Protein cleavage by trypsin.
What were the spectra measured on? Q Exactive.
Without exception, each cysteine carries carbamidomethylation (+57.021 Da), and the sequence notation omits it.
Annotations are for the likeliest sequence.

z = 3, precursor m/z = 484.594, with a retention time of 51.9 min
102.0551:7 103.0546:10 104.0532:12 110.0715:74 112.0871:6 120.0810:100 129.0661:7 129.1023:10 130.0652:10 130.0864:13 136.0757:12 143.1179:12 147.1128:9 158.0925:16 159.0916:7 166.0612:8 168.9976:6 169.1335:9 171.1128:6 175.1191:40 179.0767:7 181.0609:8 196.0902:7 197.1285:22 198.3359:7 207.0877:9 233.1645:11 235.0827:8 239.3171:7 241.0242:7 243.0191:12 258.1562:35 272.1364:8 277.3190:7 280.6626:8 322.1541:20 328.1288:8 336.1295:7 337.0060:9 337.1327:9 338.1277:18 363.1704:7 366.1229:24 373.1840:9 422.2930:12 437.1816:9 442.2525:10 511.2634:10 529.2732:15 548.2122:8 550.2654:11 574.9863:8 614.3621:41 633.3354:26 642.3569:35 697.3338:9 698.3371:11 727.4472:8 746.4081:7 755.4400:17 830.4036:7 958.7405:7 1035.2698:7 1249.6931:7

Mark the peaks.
{"M immonium": 104.0532, "R-NH3 immonium": 112.0871, "F immonium": 120.0810, "y1-NH3": 158.0925, "y1": 175.1191, "y2-CH4SO": 258.1562, "b2": 272.1364, "y2": 322.1541, "y3-CH4SO": 373.1840, "y3": 437.1816, "b5-H2O": 511.2634, "b5": 529.2732, "y4": 550.2654, "a6": 614.3621, "y5-CH4SO": 633.3354, "b6": 642.3569, "y5": 697.3338, "a7": 727.4472, "b7": 755.4400}

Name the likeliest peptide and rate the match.
RDLGSLIFIDM[Oxidation]R
Confidence in the match: 99%

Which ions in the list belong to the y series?
y1, y2, y3, y4 and y5.

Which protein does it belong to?
Aspartate--tRNA ligase (aspS, Q8XCI7), residues 28 to 39.